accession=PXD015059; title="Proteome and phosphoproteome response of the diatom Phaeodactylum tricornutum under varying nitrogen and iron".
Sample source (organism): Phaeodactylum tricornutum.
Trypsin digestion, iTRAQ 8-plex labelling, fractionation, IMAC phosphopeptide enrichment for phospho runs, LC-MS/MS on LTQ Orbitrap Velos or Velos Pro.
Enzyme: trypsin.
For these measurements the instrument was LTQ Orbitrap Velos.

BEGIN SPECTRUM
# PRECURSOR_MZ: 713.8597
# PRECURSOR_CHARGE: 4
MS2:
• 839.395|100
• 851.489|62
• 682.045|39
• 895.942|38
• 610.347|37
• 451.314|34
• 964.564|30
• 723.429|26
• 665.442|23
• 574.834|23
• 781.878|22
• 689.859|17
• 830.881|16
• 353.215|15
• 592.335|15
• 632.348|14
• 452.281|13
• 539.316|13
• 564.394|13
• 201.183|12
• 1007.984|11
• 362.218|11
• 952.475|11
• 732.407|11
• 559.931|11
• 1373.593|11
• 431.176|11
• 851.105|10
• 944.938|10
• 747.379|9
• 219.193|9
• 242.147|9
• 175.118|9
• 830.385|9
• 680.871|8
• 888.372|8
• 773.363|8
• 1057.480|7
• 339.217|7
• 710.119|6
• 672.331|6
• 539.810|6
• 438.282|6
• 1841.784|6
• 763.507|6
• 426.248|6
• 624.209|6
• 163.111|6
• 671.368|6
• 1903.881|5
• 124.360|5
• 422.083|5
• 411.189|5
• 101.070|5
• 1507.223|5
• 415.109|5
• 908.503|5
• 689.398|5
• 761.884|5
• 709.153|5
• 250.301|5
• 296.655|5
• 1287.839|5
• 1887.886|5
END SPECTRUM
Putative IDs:
* (+304.21)-FGTIQLLDS(+79.97)DDDAANEGK(+304.21)VR 0.99
Modified residues: an iTRAQ 8-plex tag on the N-terminus, phosphorylation on S9 and an iTRAQ 8-plex tag on K18
Molecular formula: C105[13C]14H195N32[15N]2O44P
Calculated mass: 2851.4214 Da
Mass error: -4.1 ppm
Matched intensity: 55%
Bonds covered: 13 of 19
Protein: Uncharacterized protein (AP3delta, B7FQE6)
Organism: Phaeodactylum tricornutum
Neutral mass: 2851.410 Da
What each peak is:
* 101.07 = imm(Q)
* 175.12 = y(1)
* 242.15 = IQ internal
* 452.28 = b(1)
* 539.32 = y(7) 2+
* 574.83 = y(8) 2+
* 592.34 = b(3)-H2O
* 610.35 = b(3)
* 632.35 = y(9) 2+
* 689.86 = y(10) 2+
* 723.43 = b(4)
* 747.38 = y(11) 2+
* 763.51 = y(4)
* 781.88 = y(12)-H3PO4 2+
* 830.88 = y(12) 2+
* 839.40 = y(13)-H3PO4 2+
* 851.49 = b(5)
* 895.94 = y(14)-H3PO4 2+
* 944.94 = y(14) 2+
* 952.48 = y(15)-H3PO4 2+
* 964.56 = b(6)